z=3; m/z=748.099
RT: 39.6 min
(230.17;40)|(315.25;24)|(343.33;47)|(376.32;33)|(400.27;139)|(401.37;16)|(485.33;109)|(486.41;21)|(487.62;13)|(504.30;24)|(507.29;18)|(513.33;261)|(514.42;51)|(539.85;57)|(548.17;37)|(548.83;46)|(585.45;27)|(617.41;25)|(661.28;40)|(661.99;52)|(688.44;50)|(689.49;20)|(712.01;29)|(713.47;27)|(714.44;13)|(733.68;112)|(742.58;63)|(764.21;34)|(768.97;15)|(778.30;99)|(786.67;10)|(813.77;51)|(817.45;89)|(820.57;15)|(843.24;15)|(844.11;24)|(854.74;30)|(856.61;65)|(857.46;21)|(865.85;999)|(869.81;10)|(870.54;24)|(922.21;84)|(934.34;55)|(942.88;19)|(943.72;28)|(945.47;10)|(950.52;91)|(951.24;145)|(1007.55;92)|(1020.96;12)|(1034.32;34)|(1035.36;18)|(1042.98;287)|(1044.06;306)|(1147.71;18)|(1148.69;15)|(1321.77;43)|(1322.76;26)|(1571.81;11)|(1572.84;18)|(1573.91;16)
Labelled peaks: nothing assigned
Ranking: unassigned

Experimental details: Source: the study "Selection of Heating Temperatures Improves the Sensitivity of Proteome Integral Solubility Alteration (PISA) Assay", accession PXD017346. Taxonomy: Homo sapiens. The sample: material: cell line lysate. Peptides were produced with trypsin as the protease. Fragmentation by CID; spectra measured on Orbitrap Fusion. Fragment tolerance: 0.5 m/z.